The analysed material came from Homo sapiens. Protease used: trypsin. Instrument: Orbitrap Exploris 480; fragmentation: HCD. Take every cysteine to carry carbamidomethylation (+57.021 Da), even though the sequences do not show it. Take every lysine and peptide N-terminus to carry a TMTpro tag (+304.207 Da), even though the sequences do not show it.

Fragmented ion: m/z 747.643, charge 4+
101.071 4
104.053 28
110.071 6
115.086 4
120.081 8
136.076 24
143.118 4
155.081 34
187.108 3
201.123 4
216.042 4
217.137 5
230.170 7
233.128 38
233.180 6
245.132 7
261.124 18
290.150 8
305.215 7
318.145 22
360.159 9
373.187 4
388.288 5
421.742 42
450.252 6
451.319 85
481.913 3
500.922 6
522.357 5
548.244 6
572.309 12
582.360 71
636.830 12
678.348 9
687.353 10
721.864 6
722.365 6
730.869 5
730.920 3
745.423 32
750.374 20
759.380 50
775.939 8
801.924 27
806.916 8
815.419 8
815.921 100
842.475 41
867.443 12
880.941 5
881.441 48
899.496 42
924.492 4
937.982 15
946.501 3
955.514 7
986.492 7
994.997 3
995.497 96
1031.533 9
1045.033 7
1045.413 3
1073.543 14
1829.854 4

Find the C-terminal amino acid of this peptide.
Lysine, symbol K.

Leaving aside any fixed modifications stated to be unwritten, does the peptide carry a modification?
Affirmative: phosphorylation on Y1.

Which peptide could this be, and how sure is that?
Y[+79.9663]YKETSGLMLDVGPYMK
Chance of being right: 95%
Competing matches: n/a

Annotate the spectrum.
815.921,b8++
995.497,b11++
451.319,y1
582.360,y2
759.380,b7++
881.441,b9++
421.742,y4++
899.496,y5
842.475,y4
233.128,internal PY-CO
155.081,internal GP
745.423,y3
104.053,imm(M)
136.076,imm(Y)
318.145,internal GPY
750.374,b7-H2O++
261.124,internal PY
937.982,b10++
1073.543,b13++
636.830,b4++
572.309,b3++
687.353,b5++
360.159,internal MLD
678.348,b5-H2O++
806.916,b8-H2O++
245.132,internal LM
1045.033,b12++
305.215,cleaved tag
986.492,b11-H2O++
548.244,b1
722.365,b6-H2O++ iso1
450.252,y5++
721.864,b6-H2O++
217.137,internal LM-CO
730.869,b6++
216.042,imm(Y(ph))

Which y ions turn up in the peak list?
y1, y2, y3, y4 and y5.

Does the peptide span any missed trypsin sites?
1 left uncut: after K3.